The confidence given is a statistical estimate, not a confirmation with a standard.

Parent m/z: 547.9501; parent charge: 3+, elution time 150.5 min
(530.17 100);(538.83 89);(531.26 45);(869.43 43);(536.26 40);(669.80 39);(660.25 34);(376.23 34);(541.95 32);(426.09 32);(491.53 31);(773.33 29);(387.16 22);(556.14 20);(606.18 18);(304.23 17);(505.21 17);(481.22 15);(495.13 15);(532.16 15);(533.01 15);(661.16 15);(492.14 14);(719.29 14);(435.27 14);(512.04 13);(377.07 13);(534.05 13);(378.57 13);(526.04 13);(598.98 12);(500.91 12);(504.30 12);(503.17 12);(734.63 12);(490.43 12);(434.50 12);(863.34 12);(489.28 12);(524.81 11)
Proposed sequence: [TMT6plex]-FFDTELENLER
Est. probability: 99%
Modified residues: a TMT 6/10/11-plex tag on the N-terminus; Formula: C71[13C]4H113N16[15N]O24; Precursor error: +2.2 ppm; Backbone bonds with an ion: 5 of 10; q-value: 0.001; Protein's organism: Homo sapiens; Observed mass: 1640.828 Da; Residues the ladder does not order: F1-E5, N8-L9
Peak labels:
ion	m/z
b5	869.43
b9^2	669.80
y5	660.25
prec-18^3	541.95
b6^2	491.53
y6	773.33
y6^2	387.16
b7^2	556.14
y2	304.23
y5 M+1	661.16
b5^2	435.27
b10^2	734.63

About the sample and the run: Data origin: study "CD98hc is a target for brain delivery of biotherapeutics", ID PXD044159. Sample from Homo sapiens. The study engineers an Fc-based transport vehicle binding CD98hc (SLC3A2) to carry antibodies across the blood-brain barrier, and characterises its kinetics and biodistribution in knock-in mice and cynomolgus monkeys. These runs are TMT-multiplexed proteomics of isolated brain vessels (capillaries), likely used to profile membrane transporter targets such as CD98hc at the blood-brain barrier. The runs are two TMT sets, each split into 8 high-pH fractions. Peptides were generated by digestion with trypsin. MS/MS on Orbitrap Fusion, fragmentation by CID. Expect fragment mass errors of up to 0.5 m/z.